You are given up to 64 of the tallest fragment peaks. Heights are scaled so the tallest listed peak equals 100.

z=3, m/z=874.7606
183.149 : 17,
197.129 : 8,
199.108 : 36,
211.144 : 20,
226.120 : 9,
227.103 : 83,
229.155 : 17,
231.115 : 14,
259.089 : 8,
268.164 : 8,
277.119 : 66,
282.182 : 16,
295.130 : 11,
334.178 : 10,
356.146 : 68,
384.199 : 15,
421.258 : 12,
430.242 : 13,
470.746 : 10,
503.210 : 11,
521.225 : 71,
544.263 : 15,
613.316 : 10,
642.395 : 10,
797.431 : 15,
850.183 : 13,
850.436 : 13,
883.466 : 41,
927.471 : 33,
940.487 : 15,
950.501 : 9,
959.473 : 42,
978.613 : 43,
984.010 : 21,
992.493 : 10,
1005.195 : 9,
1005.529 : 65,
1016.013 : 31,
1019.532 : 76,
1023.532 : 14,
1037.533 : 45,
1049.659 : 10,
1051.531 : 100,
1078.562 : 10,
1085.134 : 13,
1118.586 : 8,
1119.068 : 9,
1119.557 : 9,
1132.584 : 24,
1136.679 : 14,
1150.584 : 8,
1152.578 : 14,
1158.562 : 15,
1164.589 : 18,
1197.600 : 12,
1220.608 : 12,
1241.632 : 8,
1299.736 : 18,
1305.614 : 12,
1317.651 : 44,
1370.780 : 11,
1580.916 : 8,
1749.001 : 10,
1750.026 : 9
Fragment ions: 295.130 is y(2), 521.225 is y(4), 1220.608 is y(10), 1317.651 is y(11), 430.242 is b(4), 883.466 is b(8), 940.487 is b(9), 470.746 is b(9)^2, 544.263 is b(10)^2, 1158.562 is b(11), 959.473 is b(17)^2, 1016.013 is b(18)^2, 1051.531 is b(19)^2, 1164.589 is b(21)^2, 277.119 is y(2)-H2O, 503.210 is y(4)-H2O, 1241.632 is b(12)-CH4SO, 282.182 is internal LAP, 356.146 is internal PEE
Candidate: SSVRPQLDGM[+15.9949]AFPPRFDLAPEEF (prob. 0.99)
Theoretical neutral mass: 2621.2584 Da
Share of listed intensity explained: 42%
Bond coverage: 11 of 22
Source protein: Myosin motor domain-containing protein (HERILL_LOCUS8711, A0A7R8YU89)
Protein positions: 1270-1292
Species: Hermetia illucens
Neutral mass: 2621.260 Da

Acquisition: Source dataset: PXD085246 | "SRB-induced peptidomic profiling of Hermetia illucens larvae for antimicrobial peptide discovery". Biological source: Hermetia illucens. Whole larvae collected 24 h after injection were ground in liquid nitrogen and lysed in 8 M urea with protease inhibitor, sonicated and centrifuged; peptides were collected by ultrafiltration and analysed by EASY-nLC 1200 nanoLC-MS/MS on a Q Exactive HF-X. Sample conditions: material: whole larvae; time: fifth-instar larvae, 24 h after challenge; treatment: untreated control; extract: 8 M urea lysate, ultrafiltration filtrate (peptides). A protease was not used on the sample before the peptides were measured. The instrument was Q Exactive HF-X, and the fragmentation method was HCD.